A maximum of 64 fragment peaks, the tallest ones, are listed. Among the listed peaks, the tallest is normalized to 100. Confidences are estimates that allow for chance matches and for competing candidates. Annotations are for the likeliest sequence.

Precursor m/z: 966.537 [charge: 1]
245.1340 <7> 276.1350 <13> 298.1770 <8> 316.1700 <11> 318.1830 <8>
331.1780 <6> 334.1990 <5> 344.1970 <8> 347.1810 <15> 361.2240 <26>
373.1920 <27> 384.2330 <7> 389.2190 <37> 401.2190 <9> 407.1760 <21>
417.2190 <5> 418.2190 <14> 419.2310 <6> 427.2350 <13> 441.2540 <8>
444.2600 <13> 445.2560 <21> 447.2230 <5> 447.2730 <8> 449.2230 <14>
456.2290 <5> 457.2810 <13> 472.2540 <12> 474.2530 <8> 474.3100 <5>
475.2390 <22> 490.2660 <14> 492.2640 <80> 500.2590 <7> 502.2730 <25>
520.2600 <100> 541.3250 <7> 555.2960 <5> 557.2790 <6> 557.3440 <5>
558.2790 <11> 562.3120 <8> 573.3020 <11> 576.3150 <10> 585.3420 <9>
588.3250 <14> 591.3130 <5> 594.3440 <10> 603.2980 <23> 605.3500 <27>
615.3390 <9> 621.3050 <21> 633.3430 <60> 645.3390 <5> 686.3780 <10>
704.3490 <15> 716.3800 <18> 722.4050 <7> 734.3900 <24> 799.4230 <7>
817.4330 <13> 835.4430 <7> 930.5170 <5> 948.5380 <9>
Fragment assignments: 334.1990 y3 +TTL; 447.2730 y4 +I; 594.3440 y5 +F; 722.4050 y7 +AG; 245.1340 b2 +ML; 316.1700 b3 +A; 373.1920 b4 +G; 520.2600 b5 +F; 633.3430 b6 +I; 734.3900 b7 +T; 835.4430 b8 +T; 615.3390 b6-H2O; 716.3800 b7-H2O; 817.4330 b8-H2O; 492.2640 a5; 605.3500 a6; 948.5380 precursor-H2O; 276.1350 internal AGF; 318.1830 internal GFI; 389.2190 internal LAGF; 419.2310 internal GFIT
Matches:
  MLAGFITTL (confidence 99%)
Elemental formula: C45H75N9O12S
Calculated monoisotopic mass: 965.5256 Da
Bond coverage: 7 of 8
Species: Homo sapiens
Stretches of unproven order: M1-L2

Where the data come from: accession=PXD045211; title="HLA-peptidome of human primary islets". The sample was prepared from Homo sapiens. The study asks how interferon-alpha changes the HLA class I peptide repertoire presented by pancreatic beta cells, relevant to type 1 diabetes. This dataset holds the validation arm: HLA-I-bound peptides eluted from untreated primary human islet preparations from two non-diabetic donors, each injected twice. No protease step here; the peptides were measured undigested. Source instrument: timsTOF SCP.